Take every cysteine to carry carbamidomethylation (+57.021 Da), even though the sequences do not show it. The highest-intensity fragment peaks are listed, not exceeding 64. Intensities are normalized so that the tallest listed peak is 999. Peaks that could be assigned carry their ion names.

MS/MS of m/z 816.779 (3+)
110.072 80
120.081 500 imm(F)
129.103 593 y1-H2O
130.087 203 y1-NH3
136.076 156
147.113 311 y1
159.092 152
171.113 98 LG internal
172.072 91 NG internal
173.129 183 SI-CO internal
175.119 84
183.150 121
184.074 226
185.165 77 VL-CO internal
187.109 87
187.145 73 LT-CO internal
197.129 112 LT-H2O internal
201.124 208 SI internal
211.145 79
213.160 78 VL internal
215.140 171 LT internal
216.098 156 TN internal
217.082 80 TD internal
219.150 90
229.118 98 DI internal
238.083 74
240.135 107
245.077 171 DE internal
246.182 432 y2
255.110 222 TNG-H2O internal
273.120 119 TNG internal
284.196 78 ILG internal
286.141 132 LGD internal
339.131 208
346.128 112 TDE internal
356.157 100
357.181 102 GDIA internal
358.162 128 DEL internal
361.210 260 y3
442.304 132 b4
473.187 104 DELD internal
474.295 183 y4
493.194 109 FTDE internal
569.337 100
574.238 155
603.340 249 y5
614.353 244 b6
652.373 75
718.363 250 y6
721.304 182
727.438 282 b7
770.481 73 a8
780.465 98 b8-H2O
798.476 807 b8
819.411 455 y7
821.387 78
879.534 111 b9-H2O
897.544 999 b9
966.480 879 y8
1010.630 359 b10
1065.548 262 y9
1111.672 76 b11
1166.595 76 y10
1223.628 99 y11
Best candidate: KSILGDIAVLTNGTVFTDELDVK (high, 99%)
Mods: none
Monoisotopic mass: 2447.3159 Da
Matched intensity: 83%
Bonds covered: 18 of 22
Protein match: Heat shock protein 60 (hsp60, Q1K566)
Protein positions: 309-331
Species: Neurospora crassa
Precursor neutral mass: 2447.315 Da
Order not fixed by the main ion series: K1-L4, G5-D6

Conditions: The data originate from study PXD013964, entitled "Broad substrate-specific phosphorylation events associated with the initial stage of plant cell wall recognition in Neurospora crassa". Species sampled: Neurospora crassa. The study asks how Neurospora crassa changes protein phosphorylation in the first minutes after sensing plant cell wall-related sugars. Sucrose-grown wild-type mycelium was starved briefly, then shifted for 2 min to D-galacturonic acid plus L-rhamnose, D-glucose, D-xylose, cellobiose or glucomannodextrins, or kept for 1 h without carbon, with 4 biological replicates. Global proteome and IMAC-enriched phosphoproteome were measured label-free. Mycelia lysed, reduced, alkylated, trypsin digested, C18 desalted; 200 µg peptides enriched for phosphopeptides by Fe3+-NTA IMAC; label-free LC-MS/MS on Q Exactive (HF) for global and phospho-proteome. Sample details: strain: FGSC 2489; genotype: wild type; medium: Vogel's salts, pre-grown on 2% sucrose; treatment: cellobiose; dose: 0.5%; time: 2 minute. Protease for the digest: trypsin.